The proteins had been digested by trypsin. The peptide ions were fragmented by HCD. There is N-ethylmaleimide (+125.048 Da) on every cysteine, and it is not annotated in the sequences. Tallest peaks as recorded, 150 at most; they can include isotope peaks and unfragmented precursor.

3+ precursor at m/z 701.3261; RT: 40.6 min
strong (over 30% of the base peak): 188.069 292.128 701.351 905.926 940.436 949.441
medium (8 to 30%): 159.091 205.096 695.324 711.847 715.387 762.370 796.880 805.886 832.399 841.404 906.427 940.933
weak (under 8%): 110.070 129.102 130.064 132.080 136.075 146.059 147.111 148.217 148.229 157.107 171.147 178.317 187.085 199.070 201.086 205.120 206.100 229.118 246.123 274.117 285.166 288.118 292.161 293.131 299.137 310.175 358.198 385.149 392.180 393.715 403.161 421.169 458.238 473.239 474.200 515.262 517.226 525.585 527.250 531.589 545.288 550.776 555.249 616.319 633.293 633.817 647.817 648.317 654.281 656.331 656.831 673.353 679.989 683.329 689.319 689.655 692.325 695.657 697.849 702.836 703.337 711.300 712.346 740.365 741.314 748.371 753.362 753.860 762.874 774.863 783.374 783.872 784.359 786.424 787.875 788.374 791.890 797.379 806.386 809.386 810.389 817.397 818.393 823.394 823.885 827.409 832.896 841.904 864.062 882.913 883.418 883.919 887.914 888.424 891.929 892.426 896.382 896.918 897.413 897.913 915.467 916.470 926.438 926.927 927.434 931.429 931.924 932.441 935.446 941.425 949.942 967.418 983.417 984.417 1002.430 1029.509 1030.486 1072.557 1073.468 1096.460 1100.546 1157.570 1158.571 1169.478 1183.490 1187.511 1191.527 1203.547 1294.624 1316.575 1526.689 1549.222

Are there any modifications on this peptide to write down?
Modifications to report: none.

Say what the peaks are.
* 205.096 = y(1)
* 292.128 = y(2)
* 421.169 = y(3)
* 1002.430 = y(9)
* 1073.468 = y(10)
* 1187.511 = y(11)
* 285.166 = b(2)
* 545.288 = b(4)
* 616.319 = b(5)
* 715.387 = b(6)
* 358.198 = b(6)^2+
* 786.424 = b(7)
* 393.715 = b(7)^2+
* 915.467 = b(8)
* 458.238 = b(8)^2+
* 1029.509 = b(9)
* 515.262 = b(9)^2+
* 1100.546 = b(10)
* 550.776 = b(10)^2+
* 1157.570 = b(11)
* 1294.624 = b(12)
* 647.817 = b(12)^2+
* 711.847 = b(13)^2+
* 762.370 = b(14)^2+
* 805.886 = b(15)^2+
* 841.404 = b(16)^2+
* 905.926 = b(17)^2+
* 949.441 = b(18)^2+
* 187.085 = y(1)-H2O
* 274.117 = y(2)-H2O
* 403.161 = y(3)-H2O
* 474.200 = y(4)-H2O
* 984.417 = y(9)-H2O
* 703.337 = b(13)-NH3^2+
* 753.362 = b(14)-H2O^2+
* 796.880 = b(15)-H2O^2+
* 832.399 = b(16)-H2O^2+
* 896.918 = b(17)-H2O^2+
* 897.413 = b(17)-NH3^2+
* 940.436 = b(18)-H2O^2+
* 1072.557 = a(10)
* 695.324 = p-H2O^3+
* 201.086 = internal-AE
* 288.118 = internal-SAE
* 110.070 = immonium H
* 136.075 = immonium Y
* 159.091 = immonium W
* 206.100 = y(1) isotope
* 293.131 = y(2) isotope
* 648.317 = b(12)^2+ isotope
* 695.657 = p-H2O^3+ isotope
* 712.346 = b(13)^2+ isotope
* 753.860 = b(14)-H2O^2+ isotope
* 762.874 = b(14)^2+ isotope
* 797.379 = b(15)-H2O^2+ isotope
* 806.386 = b(15)^2+ isotope
* 832.896 = b(16)-H2O^2+ isotope
* 841.904 = b(16)^2+ isotope
* 897.913 = b(17)-NH3^2+ isotope
* 906.427 = b(17)^2+ isotope
* 916.470 = b(8) isotope
* 940.933 = b(18)-H2O^2+ isotope
* 949.942 = b(18)^2+ isotope
* 1158.571 = b(11) isotope

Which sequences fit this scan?
- RQPYAVAENAGHQTSAESW, 0.99

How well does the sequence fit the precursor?
Since the calculated m/z is 701.3277, the error works out to -2.3 ppm.